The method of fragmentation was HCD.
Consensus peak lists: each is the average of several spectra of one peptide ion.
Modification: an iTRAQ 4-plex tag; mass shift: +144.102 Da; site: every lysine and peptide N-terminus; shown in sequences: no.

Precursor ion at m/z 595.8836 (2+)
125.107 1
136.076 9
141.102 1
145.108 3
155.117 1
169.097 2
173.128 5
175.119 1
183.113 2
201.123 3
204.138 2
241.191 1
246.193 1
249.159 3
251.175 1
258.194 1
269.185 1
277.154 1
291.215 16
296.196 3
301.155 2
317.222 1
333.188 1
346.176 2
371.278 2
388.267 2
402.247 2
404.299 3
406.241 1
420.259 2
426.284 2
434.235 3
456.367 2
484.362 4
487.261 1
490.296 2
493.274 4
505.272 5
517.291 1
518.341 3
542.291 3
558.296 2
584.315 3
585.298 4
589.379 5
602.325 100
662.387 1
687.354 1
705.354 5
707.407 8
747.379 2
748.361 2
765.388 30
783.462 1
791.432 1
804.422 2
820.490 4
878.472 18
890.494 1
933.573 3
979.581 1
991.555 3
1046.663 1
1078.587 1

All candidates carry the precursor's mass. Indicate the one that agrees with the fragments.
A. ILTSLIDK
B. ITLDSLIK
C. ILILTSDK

ILILTSDK, choice C. Matching the b and y ions to the spectrum gives 6 for A, 4 for B and 9 for C.

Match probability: 0.99
Assigned peaks:
145.108 tag ion
258.194 b(1)
291.215 y(1)
371.278 b(2)
406.241 y(2)
456.367 a(3)
484.362 b(3)
493.274 y(3)
707.407 y(5)
820.490 y(6)
933.573 y(7)